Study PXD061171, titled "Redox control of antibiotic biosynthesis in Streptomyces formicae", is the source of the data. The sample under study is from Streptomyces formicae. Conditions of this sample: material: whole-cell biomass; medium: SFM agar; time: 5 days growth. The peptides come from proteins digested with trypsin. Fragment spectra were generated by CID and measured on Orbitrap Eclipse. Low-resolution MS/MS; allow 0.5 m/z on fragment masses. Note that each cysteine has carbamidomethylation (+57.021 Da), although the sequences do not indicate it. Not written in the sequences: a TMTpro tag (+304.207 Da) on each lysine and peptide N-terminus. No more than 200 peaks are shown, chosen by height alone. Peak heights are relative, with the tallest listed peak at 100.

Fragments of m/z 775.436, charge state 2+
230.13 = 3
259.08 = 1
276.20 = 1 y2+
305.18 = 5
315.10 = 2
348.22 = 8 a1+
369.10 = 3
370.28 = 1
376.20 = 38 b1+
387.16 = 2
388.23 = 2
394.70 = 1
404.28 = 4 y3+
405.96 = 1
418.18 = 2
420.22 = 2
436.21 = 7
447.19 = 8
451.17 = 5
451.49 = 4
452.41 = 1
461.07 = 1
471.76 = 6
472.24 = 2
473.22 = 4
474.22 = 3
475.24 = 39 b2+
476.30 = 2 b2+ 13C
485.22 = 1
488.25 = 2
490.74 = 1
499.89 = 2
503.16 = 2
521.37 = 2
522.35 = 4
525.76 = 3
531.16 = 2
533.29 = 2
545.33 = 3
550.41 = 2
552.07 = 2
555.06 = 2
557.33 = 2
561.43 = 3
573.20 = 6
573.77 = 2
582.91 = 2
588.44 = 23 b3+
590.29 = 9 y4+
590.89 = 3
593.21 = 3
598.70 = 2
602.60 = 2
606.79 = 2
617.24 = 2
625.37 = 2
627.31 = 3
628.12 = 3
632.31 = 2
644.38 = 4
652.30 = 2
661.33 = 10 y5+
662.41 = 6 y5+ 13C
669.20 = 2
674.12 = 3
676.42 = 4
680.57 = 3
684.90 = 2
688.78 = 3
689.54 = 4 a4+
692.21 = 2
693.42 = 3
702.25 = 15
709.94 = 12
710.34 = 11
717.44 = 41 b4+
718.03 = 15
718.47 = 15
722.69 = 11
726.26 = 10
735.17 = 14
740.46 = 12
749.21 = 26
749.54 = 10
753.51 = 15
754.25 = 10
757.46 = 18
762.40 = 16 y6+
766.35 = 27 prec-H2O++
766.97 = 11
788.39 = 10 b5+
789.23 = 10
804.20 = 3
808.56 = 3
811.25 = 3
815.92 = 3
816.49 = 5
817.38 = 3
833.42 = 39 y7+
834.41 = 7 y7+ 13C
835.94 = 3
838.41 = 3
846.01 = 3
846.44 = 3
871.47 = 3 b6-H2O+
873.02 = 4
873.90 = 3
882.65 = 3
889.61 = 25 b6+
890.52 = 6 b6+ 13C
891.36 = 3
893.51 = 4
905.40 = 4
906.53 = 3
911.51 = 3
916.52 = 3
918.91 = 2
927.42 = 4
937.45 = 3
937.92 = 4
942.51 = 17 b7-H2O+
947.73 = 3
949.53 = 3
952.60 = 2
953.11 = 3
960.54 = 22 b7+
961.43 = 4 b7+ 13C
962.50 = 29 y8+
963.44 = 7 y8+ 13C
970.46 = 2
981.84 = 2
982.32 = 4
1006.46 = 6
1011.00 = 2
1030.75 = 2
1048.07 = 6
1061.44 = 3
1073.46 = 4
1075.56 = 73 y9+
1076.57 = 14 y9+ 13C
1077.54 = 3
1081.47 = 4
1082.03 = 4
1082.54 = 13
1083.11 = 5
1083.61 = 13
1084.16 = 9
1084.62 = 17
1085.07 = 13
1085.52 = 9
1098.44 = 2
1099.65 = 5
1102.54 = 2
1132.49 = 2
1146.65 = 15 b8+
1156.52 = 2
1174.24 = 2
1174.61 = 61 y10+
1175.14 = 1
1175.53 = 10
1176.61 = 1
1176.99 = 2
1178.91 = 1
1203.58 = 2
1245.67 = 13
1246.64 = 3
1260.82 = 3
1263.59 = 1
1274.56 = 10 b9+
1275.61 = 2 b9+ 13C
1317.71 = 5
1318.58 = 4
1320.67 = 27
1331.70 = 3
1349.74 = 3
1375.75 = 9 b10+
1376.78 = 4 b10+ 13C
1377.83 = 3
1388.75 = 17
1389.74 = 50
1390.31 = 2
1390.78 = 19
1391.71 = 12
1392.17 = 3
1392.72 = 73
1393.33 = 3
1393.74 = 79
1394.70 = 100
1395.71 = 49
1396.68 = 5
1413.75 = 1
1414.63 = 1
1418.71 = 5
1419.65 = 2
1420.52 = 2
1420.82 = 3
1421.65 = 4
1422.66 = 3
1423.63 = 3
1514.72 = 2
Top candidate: AVLEATAWQTR
Assignment confidence: firm
Also possible: none in contention
From protein: Glycerol kinase (glpK, A0A291Q433); Neutral mass: 1548.857 Da; Order not shown by the fragments: none